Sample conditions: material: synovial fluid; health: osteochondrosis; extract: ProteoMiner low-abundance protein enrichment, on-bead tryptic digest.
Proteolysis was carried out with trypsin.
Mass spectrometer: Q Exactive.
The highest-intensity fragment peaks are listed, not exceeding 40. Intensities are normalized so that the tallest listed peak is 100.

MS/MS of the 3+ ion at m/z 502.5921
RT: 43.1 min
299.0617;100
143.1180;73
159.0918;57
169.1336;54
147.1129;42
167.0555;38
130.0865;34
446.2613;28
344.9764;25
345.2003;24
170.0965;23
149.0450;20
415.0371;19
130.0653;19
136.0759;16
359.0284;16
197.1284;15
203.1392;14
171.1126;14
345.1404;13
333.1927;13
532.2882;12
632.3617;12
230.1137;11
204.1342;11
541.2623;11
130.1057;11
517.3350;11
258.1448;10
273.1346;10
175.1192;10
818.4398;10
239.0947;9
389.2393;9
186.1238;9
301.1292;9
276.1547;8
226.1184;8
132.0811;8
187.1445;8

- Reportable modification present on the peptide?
  Negative.

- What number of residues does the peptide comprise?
  12 residues.

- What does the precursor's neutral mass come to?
  The calculation (m/z − 1.00728) × 3 returns 1504.754 Da.

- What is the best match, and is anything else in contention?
  PVTQDFWDKLEK, high, 99%

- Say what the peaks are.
  Imm-W	159.0918
a2	169.1336
y1	147.1129
y1-NH3	130.0865
b2	197.1284
int TQD	345.1404
y5	632.3617
b5	541.2623
y4	517.3350
y2-H2O	258.1448
y6	818.4398
y3	389.2393
y2	276.1547